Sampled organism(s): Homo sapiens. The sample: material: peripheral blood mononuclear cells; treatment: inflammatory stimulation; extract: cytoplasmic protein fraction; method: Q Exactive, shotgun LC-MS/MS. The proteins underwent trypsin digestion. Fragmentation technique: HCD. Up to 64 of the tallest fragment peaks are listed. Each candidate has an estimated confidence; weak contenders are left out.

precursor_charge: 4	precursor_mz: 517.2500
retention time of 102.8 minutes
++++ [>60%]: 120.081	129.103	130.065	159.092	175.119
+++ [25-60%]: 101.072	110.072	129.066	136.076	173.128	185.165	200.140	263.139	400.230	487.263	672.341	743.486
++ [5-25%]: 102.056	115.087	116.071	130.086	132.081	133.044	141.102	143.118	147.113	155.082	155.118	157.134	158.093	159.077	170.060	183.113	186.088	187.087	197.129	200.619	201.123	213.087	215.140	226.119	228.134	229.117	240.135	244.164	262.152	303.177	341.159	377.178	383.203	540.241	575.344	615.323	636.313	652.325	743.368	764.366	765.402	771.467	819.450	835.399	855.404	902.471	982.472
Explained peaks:
175.119,y_1+
303.177,y_3+
400.230,y_4+
200.619,y_4++
487.263,y_5+
615.323,y_6+
672.341,y_7+
129.066,b_2+
228.134,b_3+
636.313,b_7+
764.366,b_8+
835.399,b_9+
982.472,b_10+
158.093,y_1-NH3+
383.203,y_4-NH3+
101.072,a_2+
200.140,a_3+
155.082,PG internal
186.088,GQ internal
201.123,VE-CO internal
226.119,PGA internal
229.117,VE internal
341.159,PGW internal
102.056,imm. E
110.072,imm. H
120.081,imm. F
159.092,imm. W
Sequence: GAVEAAHQAFPGWAGQSPGAR with an M+1 precursor
Reliability: 0.85
Mods: none | Molecular formula: C91H133N29O27 | Monoisotopic mass: 2063.9926 Da | Backbone bonds with an ion: 12 of 20 | Taxon: Homo sapiens | Measured neutral mass: 2064.971 Da (M+1 peak) | Residues the ladder does not order: G1-A2, E4-H7, P11-A14, G19-A20